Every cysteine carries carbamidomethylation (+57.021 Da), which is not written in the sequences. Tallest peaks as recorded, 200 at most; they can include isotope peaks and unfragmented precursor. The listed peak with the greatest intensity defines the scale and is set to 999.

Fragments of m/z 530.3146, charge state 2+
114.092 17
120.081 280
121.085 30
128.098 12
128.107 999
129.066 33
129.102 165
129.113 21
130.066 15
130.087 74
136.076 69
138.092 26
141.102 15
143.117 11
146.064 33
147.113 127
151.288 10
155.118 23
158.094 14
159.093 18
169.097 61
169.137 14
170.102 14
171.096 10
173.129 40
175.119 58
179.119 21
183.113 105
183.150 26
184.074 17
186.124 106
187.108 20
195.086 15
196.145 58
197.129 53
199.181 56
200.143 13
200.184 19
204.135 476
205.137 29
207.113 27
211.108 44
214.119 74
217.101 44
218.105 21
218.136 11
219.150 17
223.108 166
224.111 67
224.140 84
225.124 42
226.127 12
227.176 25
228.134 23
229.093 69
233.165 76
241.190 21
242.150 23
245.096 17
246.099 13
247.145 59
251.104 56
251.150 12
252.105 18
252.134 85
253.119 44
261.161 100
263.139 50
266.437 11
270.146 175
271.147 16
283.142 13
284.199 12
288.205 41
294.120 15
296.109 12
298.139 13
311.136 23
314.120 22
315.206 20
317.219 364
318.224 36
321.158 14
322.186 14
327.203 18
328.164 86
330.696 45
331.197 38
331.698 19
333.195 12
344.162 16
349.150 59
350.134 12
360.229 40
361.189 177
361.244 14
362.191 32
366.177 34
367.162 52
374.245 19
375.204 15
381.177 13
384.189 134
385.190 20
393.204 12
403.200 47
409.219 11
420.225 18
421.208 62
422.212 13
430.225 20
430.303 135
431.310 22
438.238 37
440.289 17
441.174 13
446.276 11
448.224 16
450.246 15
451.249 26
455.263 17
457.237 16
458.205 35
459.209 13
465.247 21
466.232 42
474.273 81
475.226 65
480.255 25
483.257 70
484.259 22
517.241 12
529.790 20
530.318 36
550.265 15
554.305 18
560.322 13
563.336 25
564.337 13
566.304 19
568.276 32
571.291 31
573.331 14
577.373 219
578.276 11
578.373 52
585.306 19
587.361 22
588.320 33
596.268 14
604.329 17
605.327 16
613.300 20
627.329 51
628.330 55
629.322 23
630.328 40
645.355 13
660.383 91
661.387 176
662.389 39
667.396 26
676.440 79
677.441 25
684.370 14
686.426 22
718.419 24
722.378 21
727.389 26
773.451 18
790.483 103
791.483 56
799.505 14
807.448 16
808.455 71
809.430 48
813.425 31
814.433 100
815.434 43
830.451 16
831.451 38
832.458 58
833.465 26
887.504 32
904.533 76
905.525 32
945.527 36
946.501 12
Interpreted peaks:
120.081 → imm(F)
121.085 → imm(F) 13C
128.107 → a1
129.102 → y1-18
130.087 → y1-17
147.113 → y1
186.124 → y2-18
187.108 → y2-17
199.181 → internal-II-28
200.184 → internal-II-28 13C
204.135 → y2
205.137 → y2 13C
214.119 → internal-NV
219.150 → internal-VF-28
227.176 → internal-II
229.093 → internal-NN
233.165 → internal-FI-28
242.150 → a2
247.145 → internal-VF
252.134 → b2-18
253.119 → b2-17
261.161 → internal-FI
270.146 → b2
271.147 → b2 13C
284.199 → internal-IIG
317.219 → y3
318.224 → y3 13C
328.164 → internal-NNV
360.229 → internal-VFI
361.189 → internal-NVF
362.191 → internal-NVF 13C
366.177 → b3-18
367.162 → b3-17
374.245 → internal-FII
384.189 → b3
385.190 → b3 13C
430.303 → y4
431.310 → y4 13C
455.263 → a4
465.247 → b4-18
466.232 → b4-17
474.273 → internal-NVFI
483.257 → b4
484.259 → b4 13C
530.318 → precursor^2
577.373 → y5
578.373 → y5 13C
613.300 → b5-17
630.328 → b5
676.440 → y6
677.441 → y6 13C
773.451 → y7-17
790.483 → y7
791.483 → y7 13C
887.504 → y8-17
904.533 → y8
Possible sequences:
1. [+42.0106]-LNNVFIIGK, medium, 75%
2. none of these, very low, 25%
Neutral mass: 1058.615 Da

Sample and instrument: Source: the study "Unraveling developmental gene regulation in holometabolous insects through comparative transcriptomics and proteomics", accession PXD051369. Organism of origin: Bombyx mori. Recorded for this sample: material: whole animal; time: pupa, day 3 post-pupation; stage: pupa. Proteolytic enzyme: trypsin. MS instrument: Orbitrap Exploris 480 | fragmentation: HCD.